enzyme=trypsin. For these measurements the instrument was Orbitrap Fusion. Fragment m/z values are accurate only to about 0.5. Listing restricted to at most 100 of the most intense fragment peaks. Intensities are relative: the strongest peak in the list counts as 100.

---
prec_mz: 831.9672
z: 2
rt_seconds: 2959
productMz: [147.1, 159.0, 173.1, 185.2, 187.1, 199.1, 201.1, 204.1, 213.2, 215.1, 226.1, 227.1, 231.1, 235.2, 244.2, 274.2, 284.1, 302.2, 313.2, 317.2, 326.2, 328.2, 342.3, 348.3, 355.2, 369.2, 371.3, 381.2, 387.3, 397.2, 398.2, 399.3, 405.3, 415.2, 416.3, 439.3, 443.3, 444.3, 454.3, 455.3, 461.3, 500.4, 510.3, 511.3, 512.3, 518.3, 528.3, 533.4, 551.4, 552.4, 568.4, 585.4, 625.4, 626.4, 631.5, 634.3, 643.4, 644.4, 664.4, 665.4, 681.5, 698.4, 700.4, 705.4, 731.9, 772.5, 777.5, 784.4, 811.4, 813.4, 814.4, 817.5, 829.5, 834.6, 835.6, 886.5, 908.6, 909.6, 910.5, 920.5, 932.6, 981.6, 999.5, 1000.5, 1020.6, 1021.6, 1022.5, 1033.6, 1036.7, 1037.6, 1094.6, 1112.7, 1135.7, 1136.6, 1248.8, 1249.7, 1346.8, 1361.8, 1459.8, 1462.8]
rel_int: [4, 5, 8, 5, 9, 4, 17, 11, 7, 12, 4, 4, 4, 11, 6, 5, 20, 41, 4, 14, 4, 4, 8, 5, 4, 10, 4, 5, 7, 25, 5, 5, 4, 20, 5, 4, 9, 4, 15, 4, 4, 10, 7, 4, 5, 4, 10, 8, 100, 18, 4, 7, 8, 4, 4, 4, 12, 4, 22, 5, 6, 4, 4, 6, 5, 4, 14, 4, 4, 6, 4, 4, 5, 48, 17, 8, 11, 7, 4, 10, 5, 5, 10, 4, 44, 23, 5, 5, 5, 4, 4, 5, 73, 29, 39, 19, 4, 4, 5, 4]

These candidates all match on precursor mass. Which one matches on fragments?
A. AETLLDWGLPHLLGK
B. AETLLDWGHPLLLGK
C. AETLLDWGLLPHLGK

Option C: AETLLDWGLLPHLGK. Matched ions (b and y): 25 for A, 24 for B and 28 for C.

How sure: 99%
Peaks accounted for:
  147.1 y1
  159.0 immonium W
  173.1 a2
  187.1 y2-NH3
  201.1 b2
  204.1 y2
  274.2 a3
  284.1 b3-H2O
  302.2 b3
  317.2 y3
  387.3 a4
  397.2 b4-H2O
  415.2 b4
  416.3 b4 isotope
  454.3 y4
  455.3 y4 isotope
  500.4 a5
  510.3 b5-H2O
  528.3 b5
  533.4 y5-H2O
  551.4 y5
  552.4 y5 isotope
  568.4 y10^2
  625.4 b6-H2O
  626.4 b6-H2O isotope
  643.4 b6
  644.4 b6 isotope
  664.4 y6
  665.4 y6 isotope
  681.5 y12^2
  731.9 y13^2
  777.5 y7
  811.4 b7-H2O
  817.5 y8-NH3
  829.5 b7
  834.6 y8
  835.6 y8 isotope
  886.5 b8
  981.6 b9-H2O
  999.5 b9
  1000.5 b9 isotope
  1020.6 y9
  1021.6 y9 isotope
  1094.6 b10-H2O
  1112.7 b10
  1135.7 y10
  1136.6 y10 isotope
  1248.8 y11
  1249.7 y11 isotope
  1346.8 b12
  1361.8 y12
  1459.8 b13
  1462.8 y13